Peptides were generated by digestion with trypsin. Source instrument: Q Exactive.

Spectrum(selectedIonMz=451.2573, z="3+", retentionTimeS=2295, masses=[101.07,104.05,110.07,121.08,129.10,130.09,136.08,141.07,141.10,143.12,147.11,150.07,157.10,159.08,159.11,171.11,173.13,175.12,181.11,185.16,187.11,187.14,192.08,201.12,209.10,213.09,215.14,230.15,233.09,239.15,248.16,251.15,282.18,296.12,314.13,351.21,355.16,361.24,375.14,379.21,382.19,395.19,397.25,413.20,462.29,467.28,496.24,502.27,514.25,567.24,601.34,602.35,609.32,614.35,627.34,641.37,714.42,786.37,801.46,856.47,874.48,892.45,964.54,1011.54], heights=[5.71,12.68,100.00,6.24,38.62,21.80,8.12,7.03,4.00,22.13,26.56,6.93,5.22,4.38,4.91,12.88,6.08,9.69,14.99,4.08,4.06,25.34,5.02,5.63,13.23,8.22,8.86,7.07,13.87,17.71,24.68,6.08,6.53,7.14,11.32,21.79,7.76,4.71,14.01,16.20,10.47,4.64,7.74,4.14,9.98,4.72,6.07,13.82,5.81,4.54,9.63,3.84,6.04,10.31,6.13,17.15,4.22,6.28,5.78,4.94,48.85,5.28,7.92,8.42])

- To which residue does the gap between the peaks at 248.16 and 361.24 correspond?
  That is a gap of 113.08, so it matches leucine or isoleucine (L/I) (residue mass 113.08).

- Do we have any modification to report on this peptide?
  The answer is no.

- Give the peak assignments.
  y1 +K 147.11
y2 +T 248.16
y3 +L 361.24
y4 +T 462.29
y8 874.48
y9 +H 1011.54
b2 +VG 157.10
y1-NH3 130.09
y2-H2O 230.15
y8-H2O 856.47
a2 129.10
internal PDT-H2O 296.12
internal PDT 314.13
internal GLAH 379.21
internal PDTV 413.20
internal PDTVT 514.25
imm(H) 110.07

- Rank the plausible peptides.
  VGLAHPDTVTLTK - 0.99

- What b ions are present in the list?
  b2.

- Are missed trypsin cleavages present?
  Zero.